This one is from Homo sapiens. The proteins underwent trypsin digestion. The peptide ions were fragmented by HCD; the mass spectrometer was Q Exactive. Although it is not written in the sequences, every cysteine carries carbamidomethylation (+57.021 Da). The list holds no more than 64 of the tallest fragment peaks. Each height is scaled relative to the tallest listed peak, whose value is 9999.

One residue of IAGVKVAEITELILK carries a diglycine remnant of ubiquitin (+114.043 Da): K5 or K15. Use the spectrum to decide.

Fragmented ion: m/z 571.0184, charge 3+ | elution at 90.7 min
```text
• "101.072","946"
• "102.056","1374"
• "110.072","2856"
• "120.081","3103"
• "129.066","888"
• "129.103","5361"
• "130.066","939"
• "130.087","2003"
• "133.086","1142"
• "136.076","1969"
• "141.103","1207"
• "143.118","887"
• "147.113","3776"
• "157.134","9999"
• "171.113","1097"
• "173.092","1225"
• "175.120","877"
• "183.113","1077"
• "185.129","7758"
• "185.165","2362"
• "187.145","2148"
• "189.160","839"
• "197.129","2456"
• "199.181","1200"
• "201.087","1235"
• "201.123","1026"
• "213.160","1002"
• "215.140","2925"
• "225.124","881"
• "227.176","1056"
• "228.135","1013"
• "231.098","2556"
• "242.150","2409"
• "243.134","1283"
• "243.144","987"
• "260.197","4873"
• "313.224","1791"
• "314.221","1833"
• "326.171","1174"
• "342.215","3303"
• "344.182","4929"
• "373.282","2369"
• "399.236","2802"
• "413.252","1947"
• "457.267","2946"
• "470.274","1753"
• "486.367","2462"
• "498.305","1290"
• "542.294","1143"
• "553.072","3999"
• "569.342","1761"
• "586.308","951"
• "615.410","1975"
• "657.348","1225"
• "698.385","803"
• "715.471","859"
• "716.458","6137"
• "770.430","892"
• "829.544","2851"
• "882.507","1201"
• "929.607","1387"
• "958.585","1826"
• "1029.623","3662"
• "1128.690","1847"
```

The evidence from y1 at 147.113, y2 at 260.197 and y6 at 716.458 fits K5 and not K15. It sits on K5: IAGVK(+114.04)VAEITELILK.

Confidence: secure
Fragment ions:
internal AG-CO: 101.07
immonium E: 102.06
internal AG: 129.07
y1-H2O: 129.10
y1-NH3: 130.09
internal VA-CO: 143.12
y1: 147.11
a2: 157.13
internal VA: 171.11
internal AE-CO: 173.09
b2: 185.13
y3++: 187.15
internal IT-H2O: 197.13
internal LI-CO: 199.18
internal AE: 201.09
internal IT: 215.14
internal EI-H2O: 225.12
internal LI: 227.18
internal AGV: 228.14
internal TE: 231.10
b3: 242.15
internal EI: 243.13
y2: 260.20
internal VK(+114.04)-CO: 314.22
internal EIT-H2O: 326.17
internal VK(+114.04): 342.22
internal EIT: 344.18
y3: 373.28
internal GVK(+114.04): 399.24
internal K(+114.04)VA: 413.25
internal ITEL: 457.27
internal AGVK(+114.04): 470.27
y4: 486.37
b9++: 498.31
internal K(+114.04)VAE: 542.29
y5: 615.41
y6: 716.46
y7: 829.54
b8: 882.51
y8: 958.59
y9: 1029.62
y10: 1128.69